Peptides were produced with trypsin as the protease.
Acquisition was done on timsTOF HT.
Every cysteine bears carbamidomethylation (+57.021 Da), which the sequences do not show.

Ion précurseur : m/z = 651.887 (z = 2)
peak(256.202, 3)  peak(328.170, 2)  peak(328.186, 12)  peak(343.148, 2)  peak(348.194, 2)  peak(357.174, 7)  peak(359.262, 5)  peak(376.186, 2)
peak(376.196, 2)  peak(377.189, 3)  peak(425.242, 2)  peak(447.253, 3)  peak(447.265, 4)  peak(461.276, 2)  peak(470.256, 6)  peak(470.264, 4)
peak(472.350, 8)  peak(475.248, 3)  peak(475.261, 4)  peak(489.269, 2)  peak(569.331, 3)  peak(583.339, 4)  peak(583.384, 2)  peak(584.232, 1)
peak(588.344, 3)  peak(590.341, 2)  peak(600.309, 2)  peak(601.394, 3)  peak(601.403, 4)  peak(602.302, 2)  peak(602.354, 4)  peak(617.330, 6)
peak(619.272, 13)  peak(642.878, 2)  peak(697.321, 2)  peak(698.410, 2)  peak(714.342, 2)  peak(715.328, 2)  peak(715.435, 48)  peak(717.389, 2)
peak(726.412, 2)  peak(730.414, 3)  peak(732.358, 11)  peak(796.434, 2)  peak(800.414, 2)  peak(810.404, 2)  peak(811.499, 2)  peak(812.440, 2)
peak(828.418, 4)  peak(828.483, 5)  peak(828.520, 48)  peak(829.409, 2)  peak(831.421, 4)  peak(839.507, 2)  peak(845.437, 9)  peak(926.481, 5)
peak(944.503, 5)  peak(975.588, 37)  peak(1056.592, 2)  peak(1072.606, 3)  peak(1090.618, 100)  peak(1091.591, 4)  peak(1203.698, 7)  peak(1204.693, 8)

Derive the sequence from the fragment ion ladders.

The precursor appears at m/z 651.887 with charge 2+; its neutral mass is 1301.759 Da.

Take water plus a proton (19.018) as the start and read the y series from the C-terminus:
y(n) 359.262: +340.244 = an unread stretch
y(n) 472.350: +113.088 = L/I
y(n) 601.394: +129.044 = E
y(n) 715.435: +114.041 = N
y(n) 828.520: +113.085 = L/I
y(n) 975.588: +147.068 = F
y(n) 1090.618: +115.030 = D
y(n) 1203.698: +113.080 = L/I
From the end of the y ladder to the whole peptide (MH+): 99.07 = V

We read the b series from the N-terminus, starting from a proton (1.007):
b(n) 328.186: +327.179 = an unread stretch
b(n) 475.261: +147.075 = F
b(n) 588.344: +113.083 = L/I
b(n) 831.421: +243.077 = a gap consistent with D + Q, or E + N
b(n) 944.503: +113.082 = L/I
The gap from the last b ion to the whole peptide (MH+, less water) is 340.25, which corresponds to an unread stretch

The steps fix VLDFLNEL<340.244>, where a mass stands for residues that they leave open. L stands for leucine or isoleucine, which have the same mass.

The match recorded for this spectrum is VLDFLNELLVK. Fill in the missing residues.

Gap 340.244 -> LVK (340.247)
The peptide's calculated mass is 1301.759 Da.

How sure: near certain, 99%
Labelled peaks: 1090.618 (y9), 715.435 (y6), 828.520 (y7), 975.588 (y8), 328.186 (b3), 1204.693 (y10 iso1), 472.350 (y4), 1203.698 (y10), 357.174 (internal LNE), 359.262 (y3), 944.503 (b8), 831.421 (b7), 470.264 (internal LNEL), 475.261 (b4), 602.354 (y10(2+)), 588.344 (b5), 601.394 (y5), 1072.606 (y9-H2O), 642.878 (precursor-H2O(2+)), 698.410 (y6-NH3), 489.269 (internal LDFL), 376.186 (internal LDF), 583.384 (y5-H2O), 811.499 (y7-NH3)